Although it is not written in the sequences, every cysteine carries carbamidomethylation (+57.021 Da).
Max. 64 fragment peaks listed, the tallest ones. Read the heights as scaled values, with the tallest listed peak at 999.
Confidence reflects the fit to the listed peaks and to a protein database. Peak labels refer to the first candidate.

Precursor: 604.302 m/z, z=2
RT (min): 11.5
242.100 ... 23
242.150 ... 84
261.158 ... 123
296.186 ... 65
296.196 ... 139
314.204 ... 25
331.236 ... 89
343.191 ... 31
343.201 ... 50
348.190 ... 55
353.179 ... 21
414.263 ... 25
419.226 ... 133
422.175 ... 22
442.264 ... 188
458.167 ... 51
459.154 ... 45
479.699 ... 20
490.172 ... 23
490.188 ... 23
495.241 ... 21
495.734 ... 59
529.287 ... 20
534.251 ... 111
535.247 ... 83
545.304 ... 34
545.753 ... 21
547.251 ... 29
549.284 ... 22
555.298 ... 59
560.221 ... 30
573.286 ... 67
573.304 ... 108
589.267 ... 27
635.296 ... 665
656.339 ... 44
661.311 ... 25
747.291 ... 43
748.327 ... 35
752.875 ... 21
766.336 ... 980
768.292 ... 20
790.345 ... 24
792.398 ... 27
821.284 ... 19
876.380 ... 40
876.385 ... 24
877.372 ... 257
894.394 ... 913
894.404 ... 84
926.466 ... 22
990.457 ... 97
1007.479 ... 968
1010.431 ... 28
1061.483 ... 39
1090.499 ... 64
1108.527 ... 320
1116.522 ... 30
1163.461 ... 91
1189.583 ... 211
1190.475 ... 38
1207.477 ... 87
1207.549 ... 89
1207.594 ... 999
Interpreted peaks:
ion	m/z
int. IQ	242.150
y2	261.158
b3-H2O	296.196
b3	314.204
y3	348.190
y4	419.226
b4	442.264
y9-H2O²⁺	495.241
y9-NH3²⁺	495.734
y5	534.251
b5-H2O	555.298
b5	573.304
y6	635.296
b6-H2O	656.339
y7-H2O	748.327
y7	766.336
y8-H2O	876.385
y8-NH3	877.372
y8	894.394
y9-NH3	990.457
y9	1007.479
b10	1061.483
y10	1108.527
p	1207.594
Best match: VTIQMTDASNK (confident)
Formula: C49H86N14O19S
Theoretical neutral mass: 1206.5914 Da
Matched intensity: 78%
Bond coverage: 10 of 10
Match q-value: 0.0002
Species: Akkermansia muciniphila
Residues whose order the peaks leave open: none

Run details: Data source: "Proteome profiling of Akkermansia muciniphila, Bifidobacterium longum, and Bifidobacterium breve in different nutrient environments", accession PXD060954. Taxonomy: Akkermansia muciniphila ATCC BAA-835. Sample conditions: strain: ATCC BAA-835; treatment: monoculture; medium: BHI base medium; material: cell pellet; time: 24 h. Digest: trypsin. Instrument = timsTOF Pro.